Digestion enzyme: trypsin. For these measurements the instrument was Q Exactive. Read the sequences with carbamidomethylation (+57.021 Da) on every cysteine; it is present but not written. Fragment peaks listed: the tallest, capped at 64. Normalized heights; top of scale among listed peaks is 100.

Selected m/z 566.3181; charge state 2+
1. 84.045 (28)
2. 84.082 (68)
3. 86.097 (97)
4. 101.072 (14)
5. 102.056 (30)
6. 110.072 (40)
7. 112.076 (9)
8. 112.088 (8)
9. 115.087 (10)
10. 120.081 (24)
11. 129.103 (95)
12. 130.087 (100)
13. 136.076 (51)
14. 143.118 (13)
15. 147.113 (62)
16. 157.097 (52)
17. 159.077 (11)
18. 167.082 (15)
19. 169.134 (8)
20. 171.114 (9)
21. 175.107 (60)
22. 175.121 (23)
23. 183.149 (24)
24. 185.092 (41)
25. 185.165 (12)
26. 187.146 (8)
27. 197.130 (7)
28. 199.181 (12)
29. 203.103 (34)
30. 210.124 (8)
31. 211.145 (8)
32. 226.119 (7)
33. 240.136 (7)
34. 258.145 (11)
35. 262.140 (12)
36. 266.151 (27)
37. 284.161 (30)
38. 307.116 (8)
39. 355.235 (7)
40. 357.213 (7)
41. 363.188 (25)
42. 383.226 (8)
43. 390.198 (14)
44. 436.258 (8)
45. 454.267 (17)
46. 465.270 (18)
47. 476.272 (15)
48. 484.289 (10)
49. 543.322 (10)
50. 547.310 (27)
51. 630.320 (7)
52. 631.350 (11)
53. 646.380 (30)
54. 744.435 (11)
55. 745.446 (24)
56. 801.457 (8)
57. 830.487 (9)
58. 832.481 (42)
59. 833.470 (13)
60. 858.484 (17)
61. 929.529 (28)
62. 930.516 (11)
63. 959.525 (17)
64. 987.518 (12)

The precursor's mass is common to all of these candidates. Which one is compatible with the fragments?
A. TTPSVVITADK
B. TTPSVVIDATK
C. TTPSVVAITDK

Choice C, TTPSVVAITDK.

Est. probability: 0.99
Ions assigned: 130.087 -> y1-NH3; 86.097 -> L/I immonium; 129.103 -> y1-H2O; 84.082 -> K-NH3 immonium; 147.113 -> y1; 175.107 -> a2; 832.481 -> y8; 185.092 -> b2-H2O; 203.103 -> b2; 646.380 -> y6; 284.161 -> internal PSV; 929.529 -> y9; 547.310 -> y5; 266.151 -> internal PSV-H2O; 363.188 -> y3; 745.446 -> y7; 465.270 -> y9++; 454.267 -> internal PSVVA; 476.272 -> y4; 143.118 -> internal VA-CO; 262.140 -> y2; 171.114 -> internal VA; 357.213 -> internal SVVA